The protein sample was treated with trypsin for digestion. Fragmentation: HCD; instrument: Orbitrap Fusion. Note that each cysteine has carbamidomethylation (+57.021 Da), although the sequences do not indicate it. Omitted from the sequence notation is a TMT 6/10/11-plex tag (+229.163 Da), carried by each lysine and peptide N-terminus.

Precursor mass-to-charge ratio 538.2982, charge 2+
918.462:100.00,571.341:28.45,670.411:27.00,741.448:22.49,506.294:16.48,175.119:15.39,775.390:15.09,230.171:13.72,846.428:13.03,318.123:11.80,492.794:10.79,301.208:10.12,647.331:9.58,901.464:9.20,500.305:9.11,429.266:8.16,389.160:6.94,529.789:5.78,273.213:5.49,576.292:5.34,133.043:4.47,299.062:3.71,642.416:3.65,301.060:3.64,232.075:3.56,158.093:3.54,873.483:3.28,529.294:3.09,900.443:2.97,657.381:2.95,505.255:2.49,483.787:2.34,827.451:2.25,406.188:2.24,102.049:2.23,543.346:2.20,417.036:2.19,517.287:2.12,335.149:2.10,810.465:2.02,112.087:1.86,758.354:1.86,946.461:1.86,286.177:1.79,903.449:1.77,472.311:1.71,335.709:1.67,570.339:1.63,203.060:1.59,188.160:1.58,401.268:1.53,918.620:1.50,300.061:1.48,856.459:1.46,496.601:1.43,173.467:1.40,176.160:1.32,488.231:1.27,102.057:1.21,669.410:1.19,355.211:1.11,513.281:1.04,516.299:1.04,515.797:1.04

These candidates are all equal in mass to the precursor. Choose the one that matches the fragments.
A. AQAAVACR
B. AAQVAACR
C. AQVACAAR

A
b and y ions matched in the spectrum: 13 for A, 10 for B and 6 for C.

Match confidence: 0.99
Interpreted peaks:
112.087 R-NH3 immonium
133.043 C(cam) immonium
158.093 y1-NH3
175.119 y1
230.171 intact tag
232.075 int AC
273.213 a1
301.208 b1
318.123 y2-NH3
335.149 y2
389.160 y3-NH3
401.268 a2
406.188 y3
429.266 b2
472.311 a3
488.231 y4-NH3
500.305 b3
505.255 y4
529.294 precursor-H2O^2
529.789 precursor-NH3^2
543.346 a4
571.341 b4
576.292 y5
642.416 a5
647.331 y6
670.411 b5
741.448 b6
775.390 y7